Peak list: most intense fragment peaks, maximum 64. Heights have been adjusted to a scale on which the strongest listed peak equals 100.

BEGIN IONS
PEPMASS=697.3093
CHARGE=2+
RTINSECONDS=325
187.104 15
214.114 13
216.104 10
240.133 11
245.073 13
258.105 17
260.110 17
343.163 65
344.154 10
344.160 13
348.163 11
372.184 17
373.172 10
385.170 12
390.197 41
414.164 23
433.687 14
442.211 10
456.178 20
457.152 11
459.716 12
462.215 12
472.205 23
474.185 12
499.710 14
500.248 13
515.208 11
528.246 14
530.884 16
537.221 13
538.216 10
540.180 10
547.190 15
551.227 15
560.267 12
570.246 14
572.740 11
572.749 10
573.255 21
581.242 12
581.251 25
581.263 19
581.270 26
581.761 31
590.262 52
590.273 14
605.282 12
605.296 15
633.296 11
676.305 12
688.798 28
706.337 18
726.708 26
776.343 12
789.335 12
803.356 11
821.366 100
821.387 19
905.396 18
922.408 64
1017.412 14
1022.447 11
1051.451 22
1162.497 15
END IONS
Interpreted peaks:
187.104  a2
245.073  y2-NH3
343.163  b3
372.184  y3-H2O
373.172  y3-NH3
390.197  y3
472.205  b4
474.185  internal QETD
500.248  y4-H2O
573.255  b5
581.251  y10-H2O²⁺
590.262  y10²⁺
605.282  y5
688.798  parent-NH3²⁺
706.337  y6
789.335  b7
803.356  y7-H2O
821.366  y7
905.396  y8-NH3
922.408  y8
1051.451  y9
1162.497  y10-NH3
Leading candidate: DVQETDTSQKDQ - very strong, 99%
Calculated mass: 1392.6005 Da; Mass error: +2.6 ppm; Cleavages seen: 7 of 11; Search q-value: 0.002; Neutral mass: 1392.604 Da

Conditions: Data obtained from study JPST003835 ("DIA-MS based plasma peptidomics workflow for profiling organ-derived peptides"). The sample was obtained from Mus musculus. Conditions of this sample: material: plasma; extract: endogenous peptide extract. Proteolytic digestion was not part of the sample preparation. Instrument of acquisition: timsTOF HT.